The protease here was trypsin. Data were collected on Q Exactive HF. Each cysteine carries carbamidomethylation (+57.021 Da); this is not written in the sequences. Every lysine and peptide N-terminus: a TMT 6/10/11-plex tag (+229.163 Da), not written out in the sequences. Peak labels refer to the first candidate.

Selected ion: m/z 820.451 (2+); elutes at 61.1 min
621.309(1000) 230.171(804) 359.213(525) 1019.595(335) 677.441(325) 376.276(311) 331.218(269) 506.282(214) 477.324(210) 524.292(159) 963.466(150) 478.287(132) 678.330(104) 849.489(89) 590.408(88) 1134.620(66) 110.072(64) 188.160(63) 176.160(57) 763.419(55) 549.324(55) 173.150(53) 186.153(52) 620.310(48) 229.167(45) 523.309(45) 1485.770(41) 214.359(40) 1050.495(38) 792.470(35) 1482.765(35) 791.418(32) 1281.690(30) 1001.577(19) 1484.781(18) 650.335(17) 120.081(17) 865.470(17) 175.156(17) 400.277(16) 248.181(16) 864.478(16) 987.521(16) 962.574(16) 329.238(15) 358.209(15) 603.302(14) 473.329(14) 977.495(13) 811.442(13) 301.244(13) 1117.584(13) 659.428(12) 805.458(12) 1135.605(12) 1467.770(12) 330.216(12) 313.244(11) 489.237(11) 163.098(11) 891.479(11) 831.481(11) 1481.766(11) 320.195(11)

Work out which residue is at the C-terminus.
K, that is, lysine.

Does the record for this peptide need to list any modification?
No modification to report.

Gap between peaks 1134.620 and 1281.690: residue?
It works out to 147.070, which fits phenylalanine (F) (residue mass 147.068).

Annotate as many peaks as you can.
376.276 → y(1) +K
1019.595 → y(6)
1134.620 → y(7) +D
1281.690 → y(8) +F
359.213 → b(1) +E
506.282 → b(2) +F
621.309 → b(3) +D
1001.577 → y(6)-18
1117.584 → y(7)-17
603.302 → b(3)-18
331.218 → a(1)
478.287 → a(2)
811.442 → parent-18^2
120.081 → imm F
230.171 → intact tag

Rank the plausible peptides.
EFDLVCDRK (0.85)

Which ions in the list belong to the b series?
b1, b2 and b3.

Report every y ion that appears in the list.
y1, y6, y7 and y8.

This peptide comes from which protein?
Solute carrier family 22 member 13 (Slc22a13, Q6A4L0), residues 126 to 134.